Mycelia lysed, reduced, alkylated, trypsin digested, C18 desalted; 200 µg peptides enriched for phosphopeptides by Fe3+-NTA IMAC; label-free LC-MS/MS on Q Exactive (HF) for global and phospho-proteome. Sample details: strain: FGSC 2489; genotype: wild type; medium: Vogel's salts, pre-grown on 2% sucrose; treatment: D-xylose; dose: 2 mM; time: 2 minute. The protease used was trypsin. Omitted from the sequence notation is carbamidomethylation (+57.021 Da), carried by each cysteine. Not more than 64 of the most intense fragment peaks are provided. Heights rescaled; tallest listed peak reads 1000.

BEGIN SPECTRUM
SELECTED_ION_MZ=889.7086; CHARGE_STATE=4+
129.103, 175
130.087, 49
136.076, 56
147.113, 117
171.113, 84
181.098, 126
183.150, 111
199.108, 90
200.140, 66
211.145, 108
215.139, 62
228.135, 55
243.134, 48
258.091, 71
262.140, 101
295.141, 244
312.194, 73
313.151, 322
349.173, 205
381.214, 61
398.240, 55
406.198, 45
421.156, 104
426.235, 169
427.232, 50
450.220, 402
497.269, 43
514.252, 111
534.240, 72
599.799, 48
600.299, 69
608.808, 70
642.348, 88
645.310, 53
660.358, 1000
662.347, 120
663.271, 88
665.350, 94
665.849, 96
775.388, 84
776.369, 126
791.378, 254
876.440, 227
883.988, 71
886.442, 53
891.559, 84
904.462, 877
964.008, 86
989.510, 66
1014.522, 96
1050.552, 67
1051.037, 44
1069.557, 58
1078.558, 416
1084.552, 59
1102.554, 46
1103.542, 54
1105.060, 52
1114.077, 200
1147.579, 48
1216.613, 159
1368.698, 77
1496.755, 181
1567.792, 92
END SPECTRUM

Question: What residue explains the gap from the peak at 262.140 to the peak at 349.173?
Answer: Taking the difference yields 87.033, in agreement with serine (S), residue mass 87.032.

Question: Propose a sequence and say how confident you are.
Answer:
1. KPCYIEIPTNLAGATCVRPGPISAITDPITSDK (very high)

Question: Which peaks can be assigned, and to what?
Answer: 147.113 y1; 262.140 y2; 349.173 y3; 450.220 y4; 660.358 y6; 775.388 y7; 876.440 y8; 989.510 y9; 1147.579 y11; 883.988 y17^2+; 964.008 y18^2+; 1014.522 y19^2+; 1078.558 y21^2+; 1114.077 y22^2+; 791.378 b6; 904.462 b7; 1102.554 b9; 1216.613 b10; 608.808 b10^2+; 665.350 b11^2+; 129.103 y1-H2O; 130.087 y1-NH3; 642.348 y6-H2O; 1069.557 y21-H2O^2+; 1105.060 y22-H2O^2+; 645.310 b5-NH3; 886.442 b7-H2O; 1084.552 b9-H2O; 599.799 b10-H2O^2+; 600.299 b10-NH3^2+; 171.113 internal PT-CO; 181.098 internal PT-H2O; 183.150 internal IP-CO; 199.108 internal PT; 200.140 internal NL-CO; 211.145 internal IP; 215.139 internal IT; 228.135 internal NL; 243.134 internal IE; 258.091 internal PC; 295.141 internal PTN-H2O; 312.194 internal IPT; 313.151 internal PTN; 406.198 internal YIE; 421.156 internal PCY; 426.235 internal IPTN; 514.252 internal PITSD; 534.240 internal PCYI; 776.369 internal PCYIEI; 136.076 imm(Y); 665.849 b11^2+ isotope

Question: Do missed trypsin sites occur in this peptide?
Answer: No missed cleavages.

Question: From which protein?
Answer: Pyruvate decarboxylase (cfp, P33287), residues 166 to 198.